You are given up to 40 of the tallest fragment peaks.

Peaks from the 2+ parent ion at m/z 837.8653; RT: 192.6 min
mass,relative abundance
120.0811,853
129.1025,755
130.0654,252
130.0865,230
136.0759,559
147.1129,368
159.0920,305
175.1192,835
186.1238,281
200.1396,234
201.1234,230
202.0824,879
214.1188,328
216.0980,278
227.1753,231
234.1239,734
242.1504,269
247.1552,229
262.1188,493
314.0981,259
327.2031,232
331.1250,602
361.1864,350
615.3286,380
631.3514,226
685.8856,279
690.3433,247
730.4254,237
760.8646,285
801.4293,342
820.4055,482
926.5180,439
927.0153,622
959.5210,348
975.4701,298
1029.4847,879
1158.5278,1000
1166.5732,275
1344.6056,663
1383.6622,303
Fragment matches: y1 at 175.1192, y4 at 615.3286, y6 at 801.4293, y7 at 1029.4847, y8 at 1158.5278, y9 at 1344.6056, b2 at 202.0824, b3 at 331.1250, b3-NH3 at 314.0981, W immonium at 159.0920
Candidate peptides:
- SNEWEC[Nethylmaleimide]SVC[Nethylmaleimide]LVR (high)
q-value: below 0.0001
Neutral mass: 1673.716 Da
Residues the ladder does not order: S1-N2, S7-V8, C9-V11

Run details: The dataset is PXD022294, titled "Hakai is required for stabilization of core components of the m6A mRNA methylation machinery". Sample source (organism): Drosophila melanogaster. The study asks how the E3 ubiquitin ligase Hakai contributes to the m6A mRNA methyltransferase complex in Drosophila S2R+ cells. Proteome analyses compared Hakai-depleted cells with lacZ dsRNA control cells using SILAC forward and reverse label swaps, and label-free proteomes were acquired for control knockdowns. Recorded for this sample: strain: S2R+; material: cells; genotype: control knockdown (lacZ dsRNA). The digest was prepared with trypsin. Instrument: Q Exactive Plus; fragmentation: HCD.